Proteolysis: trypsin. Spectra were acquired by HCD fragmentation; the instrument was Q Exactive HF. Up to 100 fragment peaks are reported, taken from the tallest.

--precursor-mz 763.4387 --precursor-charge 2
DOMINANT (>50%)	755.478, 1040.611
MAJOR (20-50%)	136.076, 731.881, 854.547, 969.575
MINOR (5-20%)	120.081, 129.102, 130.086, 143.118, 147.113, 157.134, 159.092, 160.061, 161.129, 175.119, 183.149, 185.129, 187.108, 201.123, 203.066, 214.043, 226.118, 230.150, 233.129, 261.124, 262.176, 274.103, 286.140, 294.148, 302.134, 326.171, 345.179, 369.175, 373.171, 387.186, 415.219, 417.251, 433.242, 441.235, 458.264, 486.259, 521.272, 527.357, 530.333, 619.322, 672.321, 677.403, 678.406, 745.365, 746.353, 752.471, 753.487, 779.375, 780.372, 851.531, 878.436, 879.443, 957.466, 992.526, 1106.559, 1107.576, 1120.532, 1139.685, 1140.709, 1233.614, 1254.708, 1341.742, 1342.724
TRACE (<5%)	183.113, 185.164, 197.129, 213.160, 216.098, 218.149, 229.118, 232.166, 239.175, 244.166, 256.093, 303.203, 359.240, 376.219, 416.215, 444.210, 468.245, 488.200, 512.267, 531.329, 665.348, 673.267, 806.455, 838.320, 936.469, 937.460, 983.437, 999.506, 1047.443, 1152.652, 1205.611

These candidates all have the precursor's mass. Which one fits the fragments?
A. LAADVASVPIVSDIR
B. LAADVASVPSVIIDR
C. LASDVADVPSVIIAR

C, i.e. LASDVADVPSVIIAR.

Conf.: probable, 90%
Peak annotations: y1 175.12, y3 359.24, y7 755.48, y8 854.55, y9 969.58, y10 1040.61, y11 1139.69, y12 1254.71, y13 1341.74, b2 185.13, b4 387.19, b5 486.26, b7 672.32, b4-H2O 369.18, b5-H2O 468.25, b10-H2O 937.46, a2 157.13, a3 244.17, a5 458.26, internal ASD-H2O 256.09, internal ASD 274.10, internal DVA 286.14, internal SDV 302.13, internal ASDV 373.17